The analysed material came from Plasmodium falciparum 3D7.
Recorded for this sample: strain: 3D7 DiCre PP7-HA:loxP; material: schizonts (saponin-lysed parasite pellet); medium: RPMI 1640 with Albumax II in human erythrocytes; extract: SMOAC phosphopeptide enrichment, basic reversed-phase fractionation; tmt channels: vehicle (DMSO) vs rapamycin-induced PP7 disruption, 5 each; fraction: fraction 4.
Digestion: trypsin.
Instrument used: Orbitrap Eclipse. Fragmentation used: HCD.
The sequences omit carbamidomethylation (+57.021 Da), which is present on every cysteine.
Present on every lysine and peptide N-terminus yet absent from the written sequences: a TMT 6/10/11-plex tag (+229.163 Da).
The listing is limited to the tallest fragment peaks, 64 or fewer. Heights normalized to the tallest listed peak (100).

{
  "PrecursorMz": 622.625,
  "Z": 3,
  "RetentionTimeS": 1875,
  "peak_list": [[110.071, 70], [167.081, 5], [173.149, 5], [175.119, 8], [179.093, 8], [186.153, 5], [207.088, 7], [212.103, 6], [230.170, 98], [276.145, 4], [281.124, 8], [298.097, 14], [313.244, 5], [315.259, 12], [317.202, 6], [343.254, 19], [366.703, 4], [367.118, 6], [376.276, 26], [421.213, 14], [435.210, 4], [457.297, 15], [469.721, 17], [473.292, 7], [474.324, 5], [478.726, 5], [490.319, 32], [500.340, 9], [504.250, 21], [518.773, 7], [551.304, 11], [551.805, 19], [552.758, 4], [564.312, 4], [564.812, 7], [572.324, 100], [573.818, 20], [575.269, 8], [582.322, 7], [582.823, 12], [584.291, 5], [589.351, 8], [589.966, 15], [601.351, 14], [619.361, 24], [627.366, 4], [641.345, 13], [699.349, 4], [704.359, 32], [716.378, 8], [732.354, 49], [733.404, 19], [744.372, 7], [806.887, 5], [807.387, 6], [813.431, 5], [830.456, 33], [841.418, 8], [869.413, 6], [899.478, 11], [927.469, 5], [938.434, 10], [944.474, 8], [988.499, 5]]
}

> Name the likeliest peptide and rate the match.
INDCHS[Phospho]PNENK (prob. 0.99)

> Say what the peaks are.
376.276 y1
490.319 y2
619.361 y3
733.404 y4
830.456 y5
343.254 b1
457.297 b2
572.324 b3
732.354 b4
869.413 b5
435.210 b5^2
473.292 y2-NH3
601.351 y3-H2O
716.378 y4-NH3
813.431 y5-NH3
899.478 y6-H3PO4
518.773 y7-H3PO4^2
938.434 b6-H3PO4
469.721 b6-H3PO4^2
575.269 b8-H3PO4^2
315.259 a1
704.359 a4
841.418 a5
589.966 p-H3PO4^3
212.103 int. PN
298.097 int. CH
110.071 immonium H
230.170 intact tag

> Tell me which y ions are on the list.
y1, y2, y3, y4 and y5.

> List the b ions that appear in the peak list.
b1, b2, b3, b4 and b5.

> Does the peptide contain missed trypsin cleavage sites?
There are none.

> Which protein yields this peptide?
non-specific serine/threonine protein kinase (PF3D7_0302100, O77306), residues 395 to 405.